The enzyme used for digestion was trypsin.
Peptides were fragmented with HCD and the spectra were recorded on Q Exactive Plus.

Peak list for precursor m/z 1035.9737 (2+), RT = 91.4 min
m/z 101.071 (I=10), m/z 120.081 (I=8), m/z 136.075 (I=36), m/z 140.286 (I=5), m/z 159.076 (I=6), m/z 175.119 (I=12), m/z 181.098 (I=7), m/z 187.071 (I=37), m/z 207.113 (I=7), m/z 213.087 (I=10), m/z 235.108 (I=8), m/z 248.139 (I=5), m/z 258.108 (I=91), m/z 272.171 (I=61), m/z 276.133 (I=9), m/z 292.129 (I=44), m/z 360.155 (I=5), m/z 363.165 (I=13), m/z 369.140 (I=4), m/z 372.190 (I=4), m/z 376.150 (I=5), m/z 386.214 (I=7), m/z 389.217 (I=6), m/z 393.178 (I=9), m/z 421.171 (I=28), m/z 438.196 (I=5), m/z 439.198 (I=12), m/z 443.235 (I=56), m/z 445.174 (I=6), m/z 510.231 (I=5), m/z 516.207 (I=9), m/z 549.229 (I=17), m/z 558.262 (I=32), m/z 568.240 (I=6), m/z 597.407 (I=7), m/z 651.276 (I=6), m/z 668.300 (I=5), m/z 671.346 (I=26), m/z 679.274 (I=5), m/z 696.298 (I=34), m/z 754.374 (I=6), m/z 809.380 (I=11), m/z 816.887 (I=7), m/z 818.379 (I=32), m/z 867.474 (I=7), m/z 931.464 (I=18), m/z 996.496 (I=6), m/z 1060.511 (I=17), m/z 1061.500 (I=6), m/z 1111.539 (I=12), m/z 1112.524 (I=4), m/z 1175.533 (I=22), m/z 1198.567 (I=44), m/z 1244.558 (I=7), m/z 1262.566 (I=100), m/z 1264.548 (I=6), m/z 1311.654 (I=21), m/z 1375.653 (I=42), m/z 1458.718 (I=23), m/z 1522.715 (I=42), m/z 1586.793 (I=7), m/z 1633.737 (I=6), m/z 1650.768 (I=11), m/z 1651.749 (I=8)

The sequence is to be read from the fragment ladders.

Converting the precursor at m/z 1035.9737 (2+) to neutral mass gives 2069.933 Da.

y ions read from the C-terminal end; the starting point is water plus a proton (19.018):
y1 175.119: +156.101 = R
y2 272.171: +97.052 = P
y3 386.214: +114.043 = N
y4 443.235: +57.021 = G
y5 558.262: +115.027 = D
y6 671.346: +113.084 = L/I
y7 818.379: +147.033 = M(+15.99)
y8 931.464: +113.085 = L/I
y9 1060.511: +129.047 = E
y10 1175.533: +115.022 = D
y11 1262.566: +87.033 = S
y12 1375.653: +113.087 = L/I
y13 1522.715: +147.062 = F
y14 1650.768: +128.053 = Q
MH+ - last y ion: 420.17 = unidentified residues

b series (read from the N-terminus; start 1.007, a proton):
b 187.071: +186.064 = possibly W, or A + D, or E + G (order not shown)
b 258.108: +71.037 = A
b 421.171: +163.063 = Y
b 549.229: +128.058 = Q
b 696.298: +147.069 = F
b 809.380: +113.082 = L/I

These steps get as far as [gap 186.064]AYQFLSDELM(ox)LDGNPR, leaving the gaps open. Any L could be I.

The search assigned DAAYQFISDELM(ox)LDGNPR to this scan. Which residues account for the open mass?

Gap 186.064 -> DA (186.064)
Whole peptide: calculated 2069.936 Da, measured 2069.933.

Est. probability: 99%
Peaks accounted for: 175.119 y1 | 272.171 y2 | 386.214 y3 | 443.235 y4 | 558.262 y5 | 671.346 y6 | 818.379 y7 | 931.464 y8 | 1060.511 y9 | 1175.533 y10 | 1262.566 y11 | 1375.653 y12 | 1522.715 y13 | 1650.768 y14 | 187.071 b2 | 258.108 b3 | 421.171 b4 | 549.229 b5 | 696.298 b6 | 809.380 b7 | 1111.539 y10-CH4SO | 1198.567 y11-CH4SO | 1244.558 y11-H2O | 1311.654 y12-CH4SO | 1458.718 y13-CH4SO | 1633.737 y14-NH3 | 816.887 y14-H2O++ | 679.274 b6-NH3 | 159.076 a2 | 393.178 a4 | 668.300 a6 | 207.113 int. AY-CO | 235.108 int. AY | 248.139 int. QF-CO | 276.133 int. QF | 292.129 int. YQ | 363.165 int. AYQ | 376.150 int. M(ox)LD | 389.217 int. QFI | 439.198 int. YQF | 510.231 int. AYQF | 101.071 Imm-Q | 120.081 Imm-F | 136.075 Imm-Y